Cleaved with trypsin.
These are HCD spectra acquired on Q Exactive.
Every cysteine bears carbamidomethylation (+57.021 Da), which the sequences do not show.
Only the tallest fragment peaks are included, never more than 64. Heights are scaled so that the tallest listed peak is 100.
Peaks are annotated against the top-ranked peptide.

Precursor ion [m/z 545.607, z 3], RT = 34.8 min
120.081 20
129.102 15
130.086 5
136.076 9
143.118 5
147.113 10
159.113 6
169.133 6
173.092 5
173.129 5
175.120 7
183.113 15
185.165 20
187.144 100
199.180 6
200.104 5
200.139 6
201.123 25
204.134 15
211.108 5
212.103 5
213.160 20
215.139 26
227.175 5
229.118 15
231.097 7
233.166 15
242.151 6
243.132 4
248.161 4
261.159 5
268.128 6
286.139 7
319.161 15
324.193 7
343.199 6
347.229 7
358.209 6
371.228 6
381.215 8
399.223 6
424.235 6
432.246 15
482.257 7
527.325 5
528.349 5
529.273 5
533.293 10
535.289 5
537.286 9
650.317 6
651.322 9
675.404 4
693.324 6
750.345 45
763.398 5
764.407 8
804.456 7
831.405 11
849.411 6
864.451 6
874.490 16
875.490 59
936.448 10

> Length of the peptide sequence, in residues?
16 residues in total.

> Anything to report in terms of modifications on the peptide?
None to report.

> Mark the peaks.
y1-H2O 129.102 | y1-NH3 130.086 | y1 147.113 | a2 201.123 | y2 204.134 | b2-H2O 211.108 | b2 229.118 | internal IDG 286.139 | y3 319.161 | b3-H2O 324.193 | internal LGTA 343.199 | a4 371.228 | b4-H2O 381.215 | b4 399.223 | y4 432.246 | b5-H2O 482.257 | y5 533.293 | y6 693.324 | y7 750.345 | y8-H2O 831.405 | y8 849.411 | y9 936.448

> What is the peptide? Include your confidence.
{"EVLGTAQSVGCTIDGK": "99%"}

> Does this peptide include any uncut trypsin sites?
There are none.

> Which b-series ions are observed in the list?
b2 and b4.

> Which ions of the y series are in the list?
y1, y2, y3, y4, y5, y6, y7, y8 and y9.

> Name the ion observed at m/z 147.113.
Peak m/z 147.113 -> y1: the last residue (K), charge 1+.